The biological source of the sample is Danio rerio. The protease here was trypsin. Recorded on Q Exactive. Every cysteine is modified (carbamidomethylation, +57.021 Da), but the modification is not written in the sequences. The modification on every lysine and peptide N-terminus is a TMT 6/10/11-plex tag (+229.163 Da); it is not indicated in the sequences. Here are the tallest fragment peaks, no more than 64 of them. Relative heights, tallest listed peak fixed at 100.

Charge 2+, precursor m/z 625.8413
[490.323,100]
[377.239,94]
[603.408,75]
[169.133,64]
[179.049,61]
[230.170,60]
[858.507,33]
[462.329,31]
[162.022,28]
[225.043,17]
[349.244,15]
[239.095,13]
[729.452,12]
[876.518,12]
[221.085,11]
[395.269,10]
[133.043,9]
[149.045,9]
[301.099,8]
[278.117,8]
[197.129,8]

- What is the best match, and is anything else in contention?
  FIIWSPVC
Match confidence: high, 99%

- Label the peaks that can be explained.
  imm. C(cam) = 133.04; PV-CO internal = 169.13; y1 = 179.05; PV internal = 197.13; cleaved tag = 230.17; y2 = 278.12; a1 = 349.24; b1 = 377.24; a2 = 462.33; b2 = 490.32; b3 = 603.41; b5-H2O = 858.51; b5 = 876.52

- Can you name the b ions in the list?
  b1, b2, b3 and b5.

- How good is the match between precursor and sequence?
  The calculated value is m/z 625.8439, and the resulting error is -4.1 ppm.